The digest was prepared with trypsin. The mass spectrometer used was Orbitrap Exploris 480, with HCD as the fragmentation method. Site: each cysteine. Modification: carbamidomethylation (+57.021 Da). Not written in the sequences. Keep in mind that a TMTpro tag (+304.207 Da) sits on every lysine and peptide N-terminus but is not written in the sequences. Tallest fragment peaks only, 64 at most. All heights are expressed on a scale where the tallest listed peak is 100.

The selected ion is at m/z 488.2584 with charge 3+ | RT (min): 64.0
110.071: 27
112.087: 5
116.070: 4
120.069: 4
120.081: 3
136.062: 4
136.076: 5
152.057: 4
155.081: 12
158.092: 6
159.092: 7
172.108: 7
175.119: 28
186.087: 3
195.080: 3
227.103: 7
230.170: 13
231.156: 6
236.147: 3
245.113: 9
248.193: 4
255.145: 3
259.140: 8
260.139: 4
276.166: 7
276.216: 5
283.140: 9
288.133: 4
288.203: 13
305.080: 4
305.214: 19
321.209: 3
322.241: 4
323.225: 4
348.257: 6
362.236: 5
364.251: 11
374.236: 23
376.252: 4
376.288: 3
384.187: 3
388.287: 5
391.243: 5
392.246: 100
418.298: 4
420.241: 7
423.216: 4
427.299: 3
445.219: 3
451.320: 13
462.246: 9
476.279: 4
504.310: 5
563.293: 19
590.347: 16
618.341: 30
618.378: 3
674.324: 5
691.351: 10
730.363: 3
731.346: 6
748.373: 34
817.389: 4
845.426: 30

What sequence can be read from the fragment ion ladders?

Neutral precursor mass: 1461.753 Da, from m/z 488.2584 at charge 3+.

y series, read from the C-terminus, beginning at water plus a proton (19.018):
y1 175.119: +156.101 = R
y2 276.166: +101.047 = T
y3 462.246: +186.080 = W
y4 563.293: +101.047 = T
y5 691.351: +128.058 = Q
y6 748.373: +57.022 = G
y7 845.426: +97.053 = P
MH+ - last y ion: 617.33 = an unresolved gap

The b series is read from the N-terminus and starts from a proton (1.007):
b1 392.246: +391.239 = S with the terminal +304.21
b3 618.341: +226.095 = possibly E + P (order not shown)

Result: S<226.095>PGQTWTR, incomplete where a mass is shown.

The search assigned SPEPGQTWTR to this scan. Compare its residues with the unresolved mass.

PE weighs 226.095, for the gap of 226.095.
Total: 1461.754 Da calculated, 1461.753 Da from the precursor.

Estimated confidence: secure, 99%
Peaks accounted for:
175.119,y1
276.166,y2
462.246,y3
563.293,y4
691.351,y5
748.373,y6
845.426,y7
423.216,y7^2
392.246,b1
618.341,b3
158.092,y1-17
259.140,y2-17
445.219,y3-17
674.324,y5-17
730.363,y6-18
731.346,y6-17
364.251,a1
590.347,a3
155.081,internal PG
186.087,internal GQ
227.103,internal PE
260.139,internal TW-28
283.140,internal PGQ
288.133,internal TW
384.187,internal PGQT
112.087,R-17 immonium
159.092,W immonium
305.214,cleaved tag